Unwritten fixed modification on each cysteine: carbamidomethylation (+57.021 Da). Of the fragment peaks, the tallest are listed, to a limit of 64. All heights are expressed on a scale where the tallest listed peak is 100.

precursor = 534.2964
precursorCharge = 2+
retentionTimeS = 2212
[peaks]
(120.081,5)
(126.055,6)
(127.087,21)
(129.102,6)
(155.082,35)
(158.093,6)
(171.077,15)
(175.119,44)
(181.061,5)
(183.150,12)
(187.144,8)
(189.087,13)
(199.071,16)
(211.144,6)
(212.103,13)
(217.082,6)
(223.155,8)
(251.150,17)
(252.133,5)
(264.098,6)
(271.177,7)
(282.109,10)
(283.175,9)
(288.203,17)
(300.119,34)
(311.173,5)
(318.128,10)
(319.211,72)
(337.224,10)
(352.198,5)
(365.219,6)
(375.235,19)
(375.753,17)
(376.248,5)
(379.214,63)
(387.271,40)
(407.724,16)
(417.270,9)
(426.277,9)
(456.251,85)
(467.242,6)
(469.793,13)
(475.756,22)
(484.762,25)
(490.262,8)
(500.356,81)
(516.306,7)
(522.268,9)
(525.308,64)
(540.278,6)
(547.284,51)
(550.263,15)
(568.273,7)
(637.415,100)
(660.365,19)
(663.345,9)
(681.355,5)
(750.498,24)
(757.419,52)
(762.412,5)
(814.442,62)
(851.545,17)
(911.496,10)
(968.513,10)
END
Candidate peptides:
1) VGPGPLGDLSR | 98%
Monoisotopic mass: 1066.5771 Da; Precursor error: +1.1 ppm; Share of listed intensity explained: 40%; Bond coverage: 9 of 10; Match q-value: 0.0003; Organism: Bos taurus; Measured neutral mass: 1066.578 Da
Annotated peaks: {"a2": 129.102, "y1-NH3": 158.093, "y1": 175.119, "int. GPG": 212.103, "int. PGP": 252.133, "a4": 283.175, "b4": 311.173, "int. PGPL": 365.219, "y3": 375.235, "y7^2": 379.214, "y8^2": 407.724, "y9^2": 456.251, "y10-H2O^2": 475.756, "y10^2": 484.762, "y4": 490.262, "y5": 547.284, "y6": 660.365, "y7": 757.419, "y8": 814.442, "y9": 911.496, "y10": 968.513}

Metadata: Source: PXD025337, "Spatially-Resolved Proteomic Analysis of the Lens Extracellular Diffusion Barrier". Organism(s): Bos taurus. Experimental condition: material: lens cortex (laser capture microdissected). Digestion of the proteins employed trypsin. Peptides were fragmented with HCD and the spectra were recorded on Q Exactive Plus.